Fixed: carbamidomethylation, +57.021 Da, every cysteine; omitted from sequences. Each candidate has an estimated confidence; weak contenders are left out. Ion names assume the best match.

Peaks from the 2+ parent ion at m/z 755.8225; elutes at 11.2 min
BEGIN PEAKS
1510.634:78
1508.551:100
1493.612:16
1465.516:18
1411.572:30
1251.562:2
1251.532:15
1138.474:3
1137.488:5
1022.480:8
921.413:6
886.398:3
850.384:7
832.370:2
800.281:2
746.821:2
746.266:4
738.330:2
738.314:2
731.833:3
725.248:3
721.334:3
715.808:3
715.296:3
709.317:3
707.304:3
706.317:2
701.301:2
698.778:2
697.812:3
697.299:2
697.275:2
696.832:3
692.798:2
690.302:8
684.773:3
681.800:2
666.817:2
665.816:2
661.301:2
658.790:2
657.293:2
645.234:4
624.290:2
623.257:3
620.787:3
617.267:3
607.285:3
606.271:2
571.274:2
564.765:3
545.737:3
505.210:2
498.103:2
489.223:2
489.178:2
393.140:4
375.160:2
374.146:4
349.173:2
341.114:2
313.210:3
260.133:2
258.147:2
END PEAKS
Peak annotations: y5 607.285, y6 +N 721.334, y7 +E 850.384, y8 +A 921.413, y9 +T 1022.480, y10 +D 1137.488, y11 +N 1251.532, y12^2 +Q 690.302, b3 +MQN 374.146, b4 +D 489.178, y2-H2O 258.147, y7-H2O 832.370, y11-H2O^2 617.267, y12-NH3^2 681.800, precursor-H2O^2 746.821, precursor 1510.634
Assignment: MQNDTAENETTEK
Chance of being right: 99%
Molecular formula: C58H95N17O28S | Monoisotopic mass: 1509.6253 Da | Mass error: +3.4 ppm | Explained intensity: 35% | Cleavages seen: 8 of 12 | Measured neutral mass: 1509.630 Da

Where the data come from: The sample is from Homo sapiens. Sample conditions: strain: HEK293T; material: cell lysate; extract: TiO2 phosphopeptide enrichment. The protein sample was treated with trypsin for digestion.